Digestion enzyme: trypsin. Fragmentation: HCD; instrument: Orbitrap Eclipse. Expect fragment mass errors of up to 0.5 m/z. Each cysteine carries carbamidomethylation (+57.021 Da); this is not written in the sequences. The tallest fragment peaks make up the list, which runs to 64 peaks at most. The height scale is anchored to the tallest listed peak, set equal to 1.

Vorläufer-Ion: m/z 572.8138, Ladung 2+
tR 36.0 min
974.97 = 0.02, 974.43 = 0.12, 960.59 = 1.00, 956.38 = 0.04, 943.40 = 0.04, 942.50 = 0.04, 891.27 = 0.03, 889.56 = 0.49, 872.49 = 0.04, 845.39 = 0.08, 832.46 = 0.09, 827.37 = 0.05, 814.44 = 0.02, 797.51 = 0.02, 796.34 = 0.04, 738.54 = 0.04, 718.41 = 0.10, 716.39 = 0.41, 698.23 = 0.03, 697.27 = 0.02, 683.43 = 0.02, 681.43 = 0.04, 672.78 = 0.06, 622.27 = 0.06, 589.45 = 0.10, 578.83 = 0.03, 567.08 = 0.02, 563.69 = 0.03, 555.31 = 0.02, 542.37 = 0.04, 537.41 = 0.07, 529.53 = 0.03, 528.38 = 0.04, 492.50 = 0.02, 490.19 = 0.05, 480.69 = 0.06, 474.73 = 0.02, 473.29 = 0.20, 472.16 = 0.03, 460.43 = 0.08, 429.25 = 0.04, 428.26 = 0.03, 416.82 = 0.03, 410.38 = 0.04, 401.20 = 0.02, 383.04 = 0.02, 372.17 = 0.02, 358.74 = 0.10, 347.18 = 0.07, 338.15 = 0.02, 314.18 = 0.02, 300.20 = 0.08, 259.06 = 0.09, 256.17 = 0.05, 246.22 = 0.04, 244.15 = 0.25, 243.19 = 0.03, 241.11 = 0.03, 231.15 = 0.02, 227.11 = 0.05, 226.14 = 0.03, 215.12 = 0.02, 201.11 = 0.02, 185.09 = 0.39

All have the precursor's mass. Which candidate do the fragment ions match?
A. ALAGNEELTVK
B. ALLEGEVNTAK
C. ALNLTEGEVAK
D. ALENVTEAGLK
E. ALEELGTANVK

A: ALAGNEELTVK.

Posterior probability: 99%
Assignments: 960.59: y9, 889.56: y8, 185.09: b2, 589.45: y5, 718.41: y6, 832.46: y7, 460.43: y4, 347.18: y3, 256.17: b3, 872.49: y8-NH3, 942.50: y9-H2O, 246.22: y2, 814.44: y7-H2O